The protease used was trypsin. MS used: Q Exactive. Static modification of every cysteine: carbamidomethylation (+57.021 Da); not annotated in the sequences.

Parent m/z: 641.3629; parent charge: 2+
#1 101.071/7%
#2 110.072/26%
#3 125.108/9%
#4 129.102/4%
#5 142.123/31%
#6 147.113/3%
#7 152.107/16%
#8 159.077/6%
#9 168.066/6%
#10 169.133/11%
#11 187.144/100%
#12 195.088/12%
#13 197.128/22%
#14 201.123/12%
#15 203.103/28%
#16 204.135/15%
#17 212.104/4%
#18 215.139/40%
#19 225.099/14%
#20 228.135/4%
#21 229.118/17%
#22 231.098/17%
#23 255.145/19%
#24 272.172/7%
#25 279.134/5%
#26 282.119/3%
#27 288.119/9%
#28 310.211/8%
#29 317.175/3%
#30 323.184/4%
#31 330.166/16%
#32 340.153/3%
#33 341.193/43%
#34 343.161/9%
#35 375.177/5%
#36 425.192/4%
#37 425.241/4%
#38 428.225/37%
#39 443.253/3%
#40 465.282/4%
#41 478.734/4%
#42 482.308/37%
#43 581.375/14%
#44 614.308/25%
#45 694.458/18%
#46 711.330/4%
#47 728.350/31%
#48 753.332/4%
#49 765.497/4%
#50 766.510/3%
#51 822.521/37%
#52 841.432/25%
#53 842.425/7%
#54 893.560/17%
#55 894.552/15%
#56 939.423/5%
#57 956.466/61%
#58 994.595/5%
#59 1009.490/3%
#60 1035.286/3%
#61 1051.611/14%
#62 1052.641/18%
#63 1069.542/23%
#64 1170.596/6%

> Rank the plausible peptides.
1) TEGTAGALVPLPR | near certain

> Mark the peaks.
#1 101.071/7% [?]
#2 110.072/26% [?]
#3 125.108/9% [?]
#4 129.102/4% [?]
#5 142.123/31% [?]
#6 147.113/3% [?]
#7 152.107/16% [?]
#8 159.077/6% [?]
#9 168.066/6% [?]
#10 169.133/11% [?]
#11 187.144/100% [?]
#12 195.088/12% [?]
#13 197.128/22% [?]
#14 201.123/12% [?]
#15 203.103/28% [a2]
#16 204.135/15% [?]
#17 212.104/4% [?]
#18 215.139/40% [?]
#19 225.099/14% [?]
#20 228.135/4% [?]
#21 229.118/17% [?]
#22 231.098/17% [b2]
#23 255.145/19% [y2-NH3]
#24 272.172/7% [y2]
#25 279.134/5% [?]
#26 282.119/3% [?]
#27 288.119/9% [b3]
#28 310.211/8% [int(LVP)]
#29 317.175/3% [?]
#30 323.184/4% [?]
#31 330.166/16% [?]
#32 340.153/3% [?]
#33 341.193/43% [?]
#34 343.161/9% [?]
#35 375.177/5% [?]
#36 425.192/4% [?]
#37 425.241/4% [?]
#38 428.225/37% [?]
#39 443.253/3% [?]
#40 465.282/4% [y4-NH3]
#41 478.734/4% [?]
#42 482.308/37% [y4]
#43 581.375/14% [y5]
#44 614.308/25% [?]
#45 694.458/18% [y6]
#46 711.330/4% [?]
#47 728.350/31% [?]
#48 753.332/4% [?]
#49 765.497/4% [y7]
#50 766.510/3% [?]
#51 822.521/37% [y8]
#52 841.432/25% [?]
#53 842.425/7% [?]
#54 893.560/17% [y9]
#55 894.552/15% [?]
#56 939.423/5% [?]
#57 956.466/61% [?]
#58 994.595/5% [y10]
#59 1009.490/3% [?]
#60 1035.286/3% [?]
#61 1051.611/14% [y11]
#62 1052.641/18% [?]
#63 1069.542/23% [?]
#64 1170.596/6% [?]
Likely co-fragmented peptide: LTIDLNWSHGK, charge 2, m/z 642.34; its peaks: y1 147.113, y2 204.135, b2 215.139, y3 341.193, y4 428.225, y5 614.308, y6 728.350, y7 841.432, y9 1069.542, y10 1170.596